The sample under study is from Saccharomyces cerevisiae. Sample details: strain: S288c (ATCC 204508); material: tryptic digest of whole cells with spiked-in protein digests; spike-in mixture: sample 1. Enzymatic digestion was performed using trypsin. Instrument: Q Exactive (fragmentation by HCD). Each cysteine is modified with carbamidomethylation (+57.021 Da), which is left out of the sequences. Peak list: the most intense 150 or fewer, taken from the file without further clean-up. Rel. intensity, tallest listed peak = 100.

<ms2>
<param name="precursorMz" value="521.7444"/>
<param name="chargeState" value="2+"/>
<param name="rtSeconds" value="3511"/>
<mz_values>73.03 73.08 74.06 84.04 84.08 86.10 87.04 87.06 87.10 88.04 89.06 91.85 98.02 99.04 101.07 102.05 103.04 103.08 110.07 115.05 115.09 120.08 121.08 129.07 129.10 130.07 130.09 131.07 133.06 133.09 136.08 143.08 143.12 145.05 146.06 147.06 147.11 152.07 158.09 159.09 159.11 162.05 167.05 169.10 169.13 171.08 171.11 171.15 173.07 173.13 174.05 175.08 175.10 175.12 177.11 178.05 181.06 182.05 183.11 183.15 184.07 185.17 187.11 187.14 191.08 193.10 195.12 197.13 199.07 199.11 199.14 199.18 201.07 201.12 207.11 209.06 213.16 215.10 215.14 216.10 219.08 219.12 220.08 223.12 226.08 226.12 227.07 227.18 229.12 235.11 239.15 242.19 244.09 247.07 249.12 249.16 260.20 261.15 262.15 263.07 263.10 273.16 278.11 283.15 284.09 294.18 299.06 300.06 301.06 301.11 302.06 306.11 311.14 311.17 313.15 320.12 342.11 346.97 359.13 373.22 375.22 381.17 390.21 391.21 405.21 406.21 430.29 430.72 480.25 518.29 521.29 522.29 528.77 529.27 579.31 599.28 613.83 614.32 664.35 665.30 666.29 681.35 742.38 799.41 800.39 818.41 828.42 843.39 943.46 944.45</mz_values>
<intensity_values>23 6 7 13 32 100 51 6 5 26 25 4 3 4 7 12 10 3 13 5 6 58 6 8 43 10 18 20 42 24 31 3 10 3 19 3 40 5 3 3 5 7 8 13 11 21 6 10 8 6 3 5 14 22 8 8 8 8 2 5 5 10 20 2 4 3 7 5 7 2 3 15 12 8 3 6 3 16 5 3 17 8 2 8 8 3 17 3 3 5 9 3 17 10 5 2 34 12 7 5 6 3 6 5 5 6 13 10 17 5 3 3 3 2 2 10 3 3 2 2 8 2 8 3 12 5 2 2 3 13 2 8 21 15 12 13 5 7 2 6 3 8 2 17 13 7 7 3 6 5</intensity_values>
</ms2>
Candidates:
- DQGYGFDIK	almost certain, 99%
Mods: none
Formula: C47H67N11O16
Mass error: -2.4 ppm
Share of listed intensity explained: 33%
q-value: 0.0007
Taxon: Saccharomyces cerevisiae
Peaks accounted for: 84.04: immonium Q-NH3, 84.08: immonium K-NH3, 86.10: immonium L/I, 87.10: immonium L/I M+1, 88.04: a1, 101.07: immonium Q, 120.08: immonium F, 121.08: immonium F M+1, 129.10: y1-H2O, 130.09: y1-NH3, 136.08: immonium Y, 147.11: y1, 216.10: a2, 226.08: b2-H2O, 227.07: b2-NH3, 242.19: y2-H2O, 244.09: b2, 260.20: y2, 278.11: internal GYG, 284.09: b3-NH3, 301.11: b3, 320.12: internal GFD, 375.22: y3, 579.31: y5, 742.38: y6